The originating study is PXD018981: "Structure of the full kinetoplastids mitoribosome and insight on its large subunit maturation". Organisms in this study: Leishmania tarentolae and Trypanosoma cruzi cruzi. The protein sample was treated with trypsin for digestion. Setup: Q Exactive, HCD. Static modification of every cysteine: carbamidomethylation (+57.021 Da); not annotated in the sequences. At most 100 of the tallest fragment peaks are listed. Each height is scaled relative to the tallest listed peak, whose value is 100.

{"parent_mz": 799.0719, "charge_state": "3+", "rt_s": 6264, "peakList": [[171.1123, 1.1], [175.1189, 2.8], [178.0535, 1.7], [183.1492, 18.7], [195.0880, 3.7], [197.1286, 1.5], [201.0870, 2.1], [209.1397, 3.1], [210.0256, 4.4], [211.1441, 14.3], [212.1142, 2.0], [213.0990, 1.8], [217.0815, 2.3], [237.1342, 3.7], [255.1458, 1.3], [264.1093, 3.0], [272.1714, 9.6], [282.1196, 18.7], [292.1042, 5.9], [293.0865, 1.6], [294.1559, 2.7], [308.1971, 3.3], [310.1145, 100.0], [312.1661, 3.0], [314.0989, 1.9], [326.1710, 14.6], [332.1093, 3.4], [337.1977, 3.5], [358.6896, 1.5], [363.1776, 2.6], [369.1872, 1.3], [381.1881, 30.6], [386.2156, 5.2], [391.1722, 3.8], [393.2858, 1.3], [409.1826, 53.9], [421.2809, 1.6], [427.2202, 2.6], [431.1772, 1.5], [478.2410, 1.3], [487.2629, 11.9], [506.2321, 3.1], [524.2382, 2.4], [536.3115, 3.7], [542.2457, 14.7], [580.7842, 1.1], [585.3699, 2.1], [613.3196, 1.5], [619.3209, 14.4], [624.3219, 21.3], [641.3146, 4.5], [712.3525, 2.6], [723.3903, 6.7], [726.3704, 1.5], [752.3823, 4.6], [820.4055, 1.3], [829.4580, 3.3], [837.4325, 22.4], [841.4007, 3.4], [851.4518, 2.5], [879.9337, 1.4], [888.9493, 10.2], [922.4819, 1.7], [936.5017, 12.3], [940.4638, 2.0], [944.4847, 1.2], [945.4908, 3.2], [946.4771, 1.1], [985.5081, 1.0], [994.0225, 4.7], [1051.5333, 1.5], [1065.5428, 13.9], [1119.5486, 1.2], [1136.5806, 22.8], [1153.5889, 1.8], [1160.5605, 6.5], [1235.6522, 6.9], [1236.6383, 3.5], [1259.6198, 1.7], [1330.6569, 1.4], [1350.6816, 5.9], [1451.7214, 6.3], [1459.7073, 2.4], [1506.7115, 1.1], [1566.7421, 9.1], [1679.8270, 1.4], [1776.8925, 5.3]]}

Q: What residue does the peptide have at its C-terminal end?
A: R, arginine.

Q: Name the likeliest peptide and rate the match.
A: N[Deamidated]GHVPLPIDTDVAEVNVHTNPR [very likely]

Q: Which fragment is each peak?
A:
| m/z | ion |
|---|---|
| 310.1145 | b3 |
| 409.1826 | b4 |
| 381.1881 | a4 |
| 1136.5806 | y10 |
| 837.4325 | y7 |
| 624.3219 | y5 |
| 183.1492 | int(PL-28) |
| 282.1196 | a3 |
| 542.2457 | int(PIDTD) |
| 326.1710 | int(PID) |
| 619.3209 | b6 |
| 211.1441 | int(PL) |
| 1065.5428 | y9 |
| 936.5017 | y8 |
| 487.2629 | y4 |
| 888.9493 | y16^2 |
| 272.1714 | y2 |
| 1566.7421 | y14 |
| 1235.6522 | y11 |
| 723.3903 | y6 |
| 1160.5605 | b11 |
| 1451.7214 | y13 |
| 1350.6816 | y12 |
| 292.1042 | b3-18 |
| 1776.8925 | y16 |
| 386.2156 | y3 |
| 994.0225 | y18^2 |
| 641.3146 | int(PIDTDV) |
| 391.1722 | b4-18 |
| 195.0880 | int(GH) |
| 237.1342 | int(HV) |
| 536.3115 | int(PLPID) |
| 332.1093 | int(DTD) |
| 308.1971 | int(PLP) |
| 829.4580 | b8 |
| 945.4908 | y17^2 |
| 506.2321 | b5 |
| 209.1397 | int(HV-28) |
| 175.1189 | y1 |
| 294.1559 | int(GHV) |
| 427.2202 | int(PIDT) |
| 1459.7073 | b14 |
| 217.0815 | int(DT) |
| 201.0870 | int(AE) |
| 314.0989 | int(DTD-18) |
| 1259.6198 | b12 |
| 293.0865 | b3-17 |
| 421.2809 | int(PLPI) |
| 197.1286 | int(VP) |
| 358.6896 | b7^2 |
| 726.3704 | y13^2 |
| 431.1772 | int(DTDV) |
| 1330.6569 | b13 |
| 1679.8270 | y15 |
| 879.9337 | y16-18^2 |
| 255.1458 | y2-17 |
| 478.2410 | a5 |
| 820.4055 | y7-17 |
| 369.1872 | y3-17 |
| 944.4847 | b9 |
| 1119.5486 | y10-17 |
| 580.7842 | b11^2 |
| 171.1123 | int(VA) |
| 985.5081 | y18-17^2 |

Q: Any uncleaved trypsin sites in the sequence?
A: No site was missed.

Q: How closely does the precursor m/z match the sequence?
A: The calculated m/z is 799.0715, so the error is +0.5 ppm.

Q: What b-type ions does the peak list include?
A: b3, b4, b5, b6, b7, b8, b9, b11, b12, b13 and b14.

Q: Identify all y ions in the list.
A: y1, y2, y3, y4, y5, y6, y7, y8, y9, y10, y11, y12, y13, y14, y15, y16, y17 and y18.